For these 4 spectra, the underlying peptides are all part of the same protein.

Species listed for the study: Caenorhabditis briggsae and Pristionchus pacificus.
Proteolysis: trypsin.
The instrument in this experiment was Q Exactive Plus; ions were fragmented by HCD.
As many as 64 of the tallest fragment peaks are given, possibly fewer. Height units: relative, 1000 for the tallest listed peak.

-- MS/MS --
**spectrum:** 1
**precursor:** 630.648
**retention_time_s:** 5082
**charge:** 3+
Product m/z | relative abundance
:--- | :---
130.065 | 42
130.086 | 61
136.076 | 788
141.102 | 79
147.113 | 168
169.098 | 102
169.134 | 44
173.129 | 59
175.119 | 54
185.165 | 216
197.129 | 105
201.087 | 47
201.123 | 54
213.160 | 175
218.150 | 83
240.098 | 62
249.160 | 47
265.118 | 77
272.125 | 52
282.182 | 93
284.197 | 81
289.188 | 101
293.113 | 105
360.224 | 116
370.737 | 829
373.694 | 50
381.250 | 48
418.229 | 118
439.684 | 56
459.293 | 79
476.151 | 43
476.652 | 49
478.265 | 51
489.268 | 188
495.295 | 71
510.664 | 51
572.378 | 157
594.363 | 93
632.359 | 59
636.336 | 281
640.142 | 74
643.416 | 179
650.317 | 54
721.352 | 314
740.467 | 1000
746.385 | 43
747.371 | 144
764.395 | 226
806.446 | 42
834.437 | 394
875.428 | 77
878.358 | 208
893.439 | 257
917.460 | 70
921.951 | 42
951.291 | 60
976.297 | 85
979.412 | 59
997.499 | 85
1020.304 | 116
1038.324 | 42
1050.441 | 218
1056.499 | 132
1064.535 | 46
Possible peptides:
* TSDKFAALYEQFAEAAK, probability 99%
What each peak is: 136.076 (immonium Y) | 834.437 (b8) | 721.352 (b7) | 636.336 (y6) | 893.439 (y8) | 764.395 (y7) | 489.268 (y5) | 147.113 (y1) | 747.371 (y7-NH3) | 1056.499 (y9) | 418.229 (y4) | 293.113 (internal YE) | 289.188 (y3) | 997.499 (b9) | 218.150 (y2) | 265.118 (internal YE-CO) | 875.428 (y8-H2O) | 130.086 (y1-NH3) | 201.123 (y2-NH3) | 650.317 (b6) | 272.125 (internal AEA) | 373.694 (y7-H2O++) | 201.087 (internal AE) | 746.385 (y7-H2O) | 806.446 (a8)

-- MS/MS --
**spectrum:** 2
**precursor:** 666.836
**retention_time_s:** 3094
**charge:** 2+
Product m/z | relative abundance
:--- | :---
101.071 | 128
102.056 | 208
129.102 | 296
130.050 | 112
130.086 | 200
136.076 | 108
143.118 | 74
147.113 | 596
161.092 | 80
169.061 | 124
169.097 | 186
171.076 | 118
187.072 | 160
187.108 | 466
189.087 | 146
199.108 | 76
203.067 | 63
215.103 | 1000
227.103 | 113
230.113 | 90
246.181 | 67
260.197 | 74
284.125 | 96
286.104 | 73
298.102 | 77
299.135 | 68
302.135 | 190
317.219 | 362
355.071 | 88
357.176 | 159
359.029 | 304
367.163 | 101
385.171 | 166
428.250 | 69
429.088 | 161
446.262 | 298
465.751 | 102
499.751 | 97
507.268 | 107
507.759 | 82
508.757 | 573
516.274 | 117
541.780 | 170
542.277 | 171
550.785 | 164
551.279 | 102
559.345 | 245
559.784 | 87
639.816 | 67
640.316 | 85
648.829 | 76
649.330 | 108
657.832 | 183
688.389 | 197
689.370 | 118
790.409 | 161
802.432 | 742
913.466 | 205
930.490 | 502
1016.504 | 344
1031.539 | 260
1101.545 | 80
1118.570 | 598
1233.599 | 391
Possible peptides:
* VDSTQNEIEGLK, probability 99%
What each peak is: 215.103 (b2) | 802.432 (y7) | 1118.570 (y10) | 147.113 (y1) | 930.490 (y8) | 187.108 (a2) | 1233.599 (y11) | 317.219 (y3) | 446.262 (y4) | 129.102 (y1-H2O) | 1031.539 (y9) | 559.345 (y5) | 102.056 (immonium E) | 913.466 (y8-NH3) | 130.086 (y1-NH3) | 688.389 (y6) | 302.135 (b3) | 657.832 (p-H2O++) | 385.171 (b4-H2O) | 550.785 (y10-H2O++) | 187.072 (internal EG) | 357.176 (internal NEI) | 189.087 (internal ST) | 101.071 (immonium Q) | 169.061 (internal EG-H2O) | 171.076 (internal ST-H2O) | 516.274 (y9++) | 507.268 (y9-H2O++) | 465.751 (y8++) | 551.279 (y10-NH3++) | 284.125 (b3-H2O) | 230.113 (internal TQ) | 559.784 (y10++) | 507.759 (y9-NH3++) | 1101.545 (y10-NH3) | 161.092 (internal ST-CO) | 260.197 (y2) | 428.250 (y4-H2O) | 203.067 (internal DS)

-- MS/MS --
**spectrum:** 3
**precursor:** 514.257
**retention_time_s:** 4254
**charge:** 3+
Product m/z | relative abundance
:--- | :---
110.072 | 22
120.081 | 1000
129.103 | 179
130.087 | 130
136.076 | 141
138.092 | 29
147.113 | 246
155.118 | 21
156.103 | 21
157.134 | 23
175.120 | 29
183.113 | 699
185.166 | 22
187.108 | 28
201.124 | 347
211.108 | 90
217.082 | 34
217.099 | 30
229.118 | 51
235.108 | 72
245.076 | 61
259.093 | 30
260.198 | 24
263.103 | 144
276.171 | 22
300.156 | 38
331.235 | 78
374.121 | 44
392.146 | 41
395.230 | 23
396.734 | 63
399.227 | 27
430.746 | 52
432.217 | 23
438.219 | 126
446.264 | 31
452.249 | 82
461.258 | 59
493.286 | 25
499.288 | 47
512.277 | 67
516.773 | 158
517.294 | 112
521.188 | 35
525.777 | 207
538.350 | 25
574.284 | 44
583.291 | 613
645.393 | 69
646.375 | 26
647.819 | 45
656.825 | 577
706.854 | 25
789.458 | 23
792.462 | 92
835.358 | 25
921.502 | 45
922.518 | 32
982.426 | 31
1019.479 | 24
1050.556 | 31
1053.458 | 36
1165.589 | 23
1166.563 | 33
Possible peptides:
* EVFDEEFKADAIK, probability 99%
What each peak is: 120.081 (immonium F) | 583.291 (y10++) | 656.825 (y11++) | 201.124 (a2) | 147.113 (y1) | 525.777 (y9++) | 129.103 (y1-H2O) | 516.773 (y9-H2O++) | 263.103 (internal FD) | 130.087 (y1-NH3) | 438.219 (y11+++) | 517.294 (y5) | 792.462 (y7) | 211.108 (b2-H2O) | 452.249 (y8-H2O++) | 331.235 (y3) | 235.108 (internal FD-CO) | 645.393 (y6) | 396.734 (y7++) | 245.076 (internal DE) | 461.258 (y8++) | 229.118 (b2) | 499.288 (y5-H2O) | 647.819 (y11-H2O++) | 921.502 (y8) | 574.284 (y10-H2O++) | 374.121 (internal DEE) | 392.146 (internal FDE) | 300.156 (internal DAI) | 521.188 (internal FDEE) | 217.082 (internal DE-CO) | 446.264 (y4) | 1050.556 (y9) | 259.093 (internal EE) | 260.198 (y2) | 276.171 (internal FK)

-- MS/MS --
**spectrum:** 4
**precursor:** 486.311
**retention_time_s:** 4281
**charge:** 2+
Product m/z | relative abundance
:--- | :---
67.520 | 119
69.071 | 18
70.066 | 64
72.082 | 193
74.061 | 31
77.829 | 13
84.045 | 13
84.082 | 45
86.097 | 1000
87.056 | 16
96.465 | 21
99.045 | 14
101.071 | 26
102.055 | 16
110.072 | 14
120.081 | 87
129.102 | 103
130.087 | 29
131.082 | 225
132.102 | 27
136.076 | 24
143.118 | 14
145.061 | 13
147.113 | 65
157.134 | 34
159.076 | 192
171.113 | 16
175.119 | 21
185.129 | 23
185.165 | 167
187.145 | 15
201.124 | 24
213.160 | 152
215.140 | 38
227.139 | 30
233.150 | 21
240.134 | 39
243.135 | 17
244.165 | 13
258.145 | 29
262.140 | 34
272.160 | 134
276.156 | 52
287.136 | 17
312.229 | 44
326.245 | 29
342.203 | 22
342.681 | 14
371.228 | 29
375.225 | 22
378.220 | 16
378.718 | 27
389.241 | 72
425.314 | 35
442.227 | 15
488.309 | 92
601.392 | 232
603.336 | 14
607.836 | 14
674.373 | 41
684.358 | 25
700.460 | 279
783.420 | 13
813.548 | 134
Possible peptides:
* SAIVIVIEK, probability 99%
What each peak is: 86.097 (immonium L/I) | 700.460 (y6) | 601.392 (y5) | 131.082 (a2) | 72.082 (immonium V) | 159.076 (b2) | 185.165 (internal IV-CO) | 213.160 (internal IV) | 813.548 (y7) | 272.160 (b3) | 129.102 (y1-H2O) | 488.309 (y4) | 389.241 (y3) | 147.113 (y1) | 276.156 (y2) | 84.082 (immonium K-NH3) | 312.229 (internal VIV) | 215.140 (internal IE-CO) | 425.314 (internal IVIV) | 157.134 (internal AI-CO) | 130.087 (y1-NH3) | 326.245 (internal IVI) | 258.145 (y2-H2O) | 371.228 (b4) | 185.129 (internal AI) | 342.203 (internal VIE) | 243.135 (internal IE) | 102.055 (immonium E) | 84.045 (immonium E-H2O) | 244.165 (a3)

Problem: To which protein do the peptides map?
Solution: Protein disulfide-isomerase (WBGene00277531, A0A2A6CTN6, Pristionchus pacificus).

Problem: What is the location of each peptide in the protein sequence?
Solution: SAIVIVIEK (211-219), EVFDEEFKADAIK (224-236), TSDKFAALYEQFAEAAK (274-290), VDSTQNEIEGLK (436-447).

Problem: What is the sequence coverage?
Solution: Coverage by residue: 51 of 499 (10%).